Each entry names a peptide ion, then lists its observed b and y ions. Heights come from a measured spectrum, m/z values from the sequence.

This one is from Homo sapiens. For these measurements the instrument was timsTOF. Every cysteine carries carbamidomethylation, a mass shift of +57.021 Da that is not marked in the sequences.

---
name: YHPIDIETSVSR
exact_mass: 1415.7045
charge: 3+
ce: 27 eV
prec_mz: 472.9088
peaks:
  301.130: 311  # b2
  448.251: 410  # y4
  549.299: 999  # y5
  626.293: 252  # b5
  627.328: 341  # y11 2+
  678.342: 257  # y6
  739.377: 331  # b6
  868.420: 480  # b7
  969.468: 228  # b8

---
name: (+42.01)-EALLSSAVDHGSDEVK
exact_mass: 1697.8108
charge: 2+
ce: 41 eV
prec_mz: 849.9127
peaks:
  243.098: 472  # b2
  356.182: 999  # b3
  469.266: 324  # b4
  490.251: 445  # y4
  556.298: 401  # b5
  577.283: 494  # y5
  634.304: 280  # y6
  714.367: 533  # b7
  771.363: 461  # y7
  813.435: 247  # b8
  886.390: 351  # y8
  928.462: 406  # b9
  985.458: 192  # y9
  1056.496: 379  # y10
  1143.528: 252  # y11
  1230.560: 357  # y12
  1324.602: 324  # b13
  1343.644: 274  # y13
  1552.713: 148  # b15

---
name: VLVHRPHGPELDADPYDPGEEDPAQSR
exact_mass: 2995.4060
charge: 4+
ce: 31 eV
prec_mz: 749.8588
peaks:
  279.653: 297  # y5 2+
  337.167: 284  # y6 2+
  390.210: 166  # y3
  449.287: 160  # b4
  461.247: 122  # y4
  466.209: 189  # y8 2+
  543.247: 999  # y10 2+
  558.299: 380  # y5
  600.760: 380  # y11 2+
  605.388: 80  # b5
  618.354: 233  # b11 2+
  673.326: 288  # y6
  675.867: 175  # b12 2+
  711.386: 158  # b13 2+
  730.818: 142  # y13 2+
  768.900: 324  # b14 2+
  788.332: 115  # y14 2+
  802.369: 295  # y7
  817.426: 202  # b15 2+
  839.500: 155  # b7
  896.521: 100  # b8
  898.958: 164  # b16 2+
  931.412: 53  # y8
  956.471: 460  # b17 2+
  988.433: 126  # y9
  1033.508: 111  # b19 2+
  1085.486: 224  # y10
  1098.029: 129  # b20 2+
  1196.520: 109  # y22 2+
  1200.513: 122  # y11
  1220.064: 240  # b22 2+
  1235.701: 84  # b11
  1536.792: 76  # b14

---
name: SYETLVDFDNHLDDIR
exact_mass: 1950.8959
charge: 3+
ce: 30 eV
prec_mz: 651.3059
peaks:
  251.103: 248  # b2
  288.203: 830  # y2
  380.145: 267  # b3
  403.230: 289  # y3
  441.725: 436  # y7 2+
  481.193: 274  # b4
  572.773: 492  # y9 2+
  594.277: 518  # b5
  630.286: 999  # y10 2+
  631.341: 394  # y5
  679.820: 526  # y11 2+
  693.345: 210  # b6
  736.362: 447  # y12 2+
  768.400: 165  # y6
  786.886: 424  # y13 2+
  808.372: 86  # b7
  851.408: 481  # y14 2+
  882.443: 267  # y7
  932.939: 289  # y15 2+
  955.441: 248  # b8
  997.470: 263  # y8
  1144.538: 165  # y9
  1184.511: 203  # b10
  1259.565: 240  # y10
  1358.634: 199  # y11

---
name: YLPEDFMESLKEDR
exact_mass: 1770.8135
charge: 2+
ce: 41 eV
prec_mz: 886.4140
peaks:
  277.155: 649  # b2
  290.146: 335  # y2
  419.188: 442  # y3
  503.250: 535  # b4
  547.283: 842  # y4
  618.277: 999  # b5
  660.367: 271  # y5
  747.400: 435  # y6
  765.345: 342  # b6
  876.442: 221  # y7
  896.386: 421  # b7
  1007.483: 856  # y8
  1154.551: 592  # y9
  1269.578: 385  # y10
  1398.621: 278  # y11
  1495.673: 321  # y12

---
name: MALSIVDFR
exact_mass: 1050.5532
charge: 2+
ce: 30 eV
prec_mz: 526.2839
peaks:
  203.085: 317  # b2
  316.169: 248  # b3
  322.187: 608  # y2
  403.201: 375  # b4
  437.214: 491  # y3
  536.283: 719  # y4
  649.367: 666  # y5
  736.399: 999  # y6
  849.483: 455  # y7
  920.520: 529  # y8

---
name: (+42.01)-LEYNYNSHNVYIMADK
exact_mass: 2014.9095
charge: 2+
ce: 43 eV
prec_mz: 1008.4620
peaks:
  464.217: 418  # y4
  562.251: 999  # b4
  725.314: 699  # b5
  740.365: 545  # y6
  1177.491: 872  # b9
  1177.567: 481  # y10
  1291.610: 381  # y11

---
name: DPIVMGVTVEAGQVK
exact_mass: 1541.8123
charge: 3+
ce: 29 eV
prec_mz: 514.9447
peaks:
  425.239: 999  # b4
  556.280: 303  # b5
  609.332: 280  # y12 2+
  730.409: 409  # y7
  831.457: 280  # y8
  912.486: 250  # b9

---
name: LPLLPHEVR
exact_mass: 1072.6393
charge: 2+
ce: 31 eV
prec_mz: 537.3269
peaks:
  211.144: 88  # b2
  274.187: 123  # y2
  324.228: 98  # b3
  403.230: 89  # y3
  437.312: 65  # b4
  534.365: 35  # b5
  540.289: 61  # y4
  637.342: 999  # y5
  750.426: 266  # y6
  800.466: 35  # b7
  863.510: 46  # y7
  960.562: 58  # y8